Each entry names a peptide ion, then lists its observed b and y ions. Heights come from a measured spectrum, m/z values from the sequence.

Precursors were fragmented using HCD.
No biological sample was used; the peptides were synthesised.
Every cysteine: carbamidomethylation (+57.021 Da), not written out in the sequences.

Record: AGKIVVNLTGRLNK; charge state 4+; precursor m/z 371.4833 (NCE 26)
MZ=129.066|INT=4 = b2
MZ=147.113|INT=13 = y1
MZ=235.160|INT=3 = b5++
MZ=257.161|INT=15 = b3
MZ=261.156|INT=4 = y2
MZ=267.836|INT=2 = y7+++
MZ=284.694|INT=1 = b6++
MZ=294.185|INT=17 = y5++
MZ=338.873|INT=2 = y9+++
MZ=341.716|INT=2 = b7++
MZ=344.709|INT=67 = y6++
MZ=370.245|INT=27 = b4
MZ=371.896|INT=2 = y10+++
MZ=374.240|INT=1 = y3
MZ=401.251|INT=49 = y7++
MZ=452.289|INT=4 = y12+++
MZ=458.272|INT=67 = y8++
MZ=469.313|INT=100 = b5
MZ=471.296|INT=14 = y13+++
MZ=507.806|INT=19 = y9++
MZ=530.341|INT=1 = y4
MZ=557.341|INT=12 = y10++
MZ=568.382|INT=16 = b6
MZ=587.362|INT=30 = y5
MZ=613.883|INT=15 = y11++
MZ=682.425|INT=5 = b7
MZ=688.410|INT=66 = y6
MZ=801.494|INT=9 = y7
MZ=915.537|INT=5 = y8
MZ=1014.605|INT=1 = y9

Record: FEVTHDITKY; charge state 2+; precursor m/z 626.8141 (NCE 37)
MZ=182.081|INT=33 = y1
MZ=277.118|INT=100 = b2
MZ=310.176|INT=28 = y2
MZ=320.171|INT=6 = y5++
MZ=365.164|INT=2 = b6++
MZ=376.187|INT=7 = b3
MZ=388.701|INT=7 = y6++
MZ=411.224|INT=9 = y3
MZ=439.224|INT=17 = y7++
MZ=488.759|INT=2 = y8++
MZ=524.308|INT=4 = y4
MZ=614.293|INT=10 = b5
MZ=639.335|INT=11 = y5
MZ=729.320|INT=58 = b6
MZ=776.394|INT=14 = y6
MZ=842.404|INT=10 = b7
MZ=877.441|INT=10 = y7
MZ=943.452|INT=4 = b8
MZ=976.510|INT=13 = y8

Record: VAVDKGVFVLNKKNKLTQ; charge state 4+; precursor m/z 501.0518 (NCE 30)
MZ=147.076|INT=10 = y1
MZ=171.113|INT=22 = b2
MZ=248.124|INT=8 = y2
MZ=366.224|INT=1 = y6++
MZ=430.272|INT=2 = y7++
MZ=444.938|INT=2 = y11+++
MZ=487.293|INT=5 = y8++
MZ=539.666|INT=10 = y14+++
MZ=543.835|INT=12 = y9++
MZ=570.325|INT=3 = b6
MZ=578.009|INT=16 = y15+++
MZ=593.369|INT=9 = y10++
MZ=603.346|INT=4 = y5
MZ=611.031|INT=65 = y16+++
MZ=634.711|INT=100 = y17+++
MZ=666.904|INT=14 = y11++
MZ=669.393|INT=3 = b7
MZ=716.438|INT=3 = y12++
MZ=731.441|INT=6 = y6
MZ=744.948|INT=20 = y13++
MZ=808.996|INT=7 = y14++
MZ=816.461|INT=4 = b8
MZ=859.536|INT=2 = y7
MZ=866.509|INT=11 = y15++
MZ=973.579|INT=3 = y8
MZ=1086.663|INT=2 = y9

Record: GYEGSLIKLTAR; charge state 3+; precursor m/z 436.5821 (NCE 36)
MZ=175.119|INT=18 = y1
MZ=221.092|INT=9 = b2
MZ=246.156|INT=6 = y2
MZ=294.695|INT=6 = y5++
MZ=347.204|INT=24 = y3
MZ=351.237|INT=6 = y6++
MZ=407.779|INT=4 = y7++
MZ=451.295|INT=4 = y8++
MZ=460.288|INT=56 = y4
MZ=479.806|INT=11 = y9++
MZ=544.327|INT=6 = y10++
MZ=588.383|INT=100 = y5
MZ=701.467|INT=51 = y6
MZ=814.551|INT=8 = y7
MZ=901.583|INT=5 = y8
MZ=958.604|INT=3 = y9

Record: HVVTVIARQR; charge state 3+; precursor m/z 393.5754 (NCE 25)
MZ=175.119|INT=3 = y1
MZ=237.135|INT=16 = b2
MZ=336.203|INT=1 = b3
MZ=422.262|INT=7 = y7++
MZ=437.251|INT=2 = b4
MZ=471.796|INT=100 = y8++
MZ=521.330|INT=69 = y9++
MZ=536.319|INT=2 = b5

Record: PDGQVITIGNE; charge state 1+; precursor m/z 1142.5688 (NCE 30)
MZ=213.087|INT=5 = b2
MZ=270.108|INT=15 = b3
MZ=398.167|INT=83 = b4
MZ=432.209|INT=5 = y4
MZ=497.235|INT=100 = b5
MZ=610.320|INT=54 = b6
MZ=711.367|INT=29 = b7
MZ=824.451|INT=10 = b8

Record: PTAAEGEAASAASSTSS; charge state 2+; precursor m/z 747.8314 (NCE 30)
MZ=193.082|INT=51 = y2
MZ=199.108|INT=17 = b2
MZ=270.145|INT=32 = b3
MZ=341.182|INT=25 = b4
MZ=468.194|INT=19 = y5
MZ=470.225|INT=100 = b5
MZ=610.268|INT=19 = y7
MZ=656.289|INT=38 = b7
MZ=727.326|INT=33 = b8
MZ=798.363|INT=49 = b9
MZ=885.395|INT=16 = b10
MZ=956.432|INT=41 = b11
MZ=1027.469|INT=51 = b12

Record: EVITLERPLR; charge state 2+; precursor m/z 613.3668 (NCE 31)
MZ=175.119|INT=99 = y1
MZ=229.118|INT=86 = b2
MZ=342.202|INT=16 = b3
MZ=385.256|INT=47 = y3
MZ=442.769|INT=16 = y7++
MZ=443.250|INT=17 = b4
MZ=499.311|INT=48 = y8++
MZ=541.357|INT=37 = y4
MZ=548.846|INT=100 = y9++
MZ=556.334|INT=5 = b5
MZ=670.399|INT=10 = y5
MZ=685.377|INT=9 = b6
MZ=783.484|INT=7 = y6
MZ=841.478|INT=23 = b7
MZ=884.531|INT=27 = y7
MZ=997.615|INT=17 = y8
MZ=1051.615|INT=40 = b9

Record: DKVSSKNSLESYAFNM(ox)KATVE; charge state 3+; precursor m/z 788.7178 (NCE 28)
MZ=148.060|INT=100 = y1
MZ=244.129|INT=55 = b2
MZ=247.129|INT=78 = y2
MZ=343.198|INT=55 = b3
MZ=430.230|INT=22 = b4
MZ=478.231|INT=16 = y8++
MZ=480.261|INT=10 = b9++
MZ=513.750|INT=9 = y9++
MZ=544.783|INT=26 = b10++
MZ=547.309|INT=27 = y5
MZ=588.299|INT=20 = b11++
MZ=669.830|INT=28 = b12++
MZ=694.344|INT=20 = y6
MZ=705.349|INT=49 = b13++
MZ=778.883|INT=14 = b14++
MZ=808.387|INT=72 = y7
MZ=835.905|INT=13 = b15++
MZ=846.432|INT=14 = b8
MZ=955.455|INT=54 = y8
MZ=959.516|INT=22 = b9
MZ=973.470|INT=21 = b17++
MZ=1008.988|INT=24 = b18++
MZ=1011.478|INT=21 = y18++
MZ=1026.492|INT=49 = y9
MZ=1059.512|INT=58 = b19++
MZ=1061.012|INT=23 = y19++
MZ=1088.558|INT=30 = b10
MZ=1109.046|INT=22 = b20++
MZ=1175.590|INT=12 = b11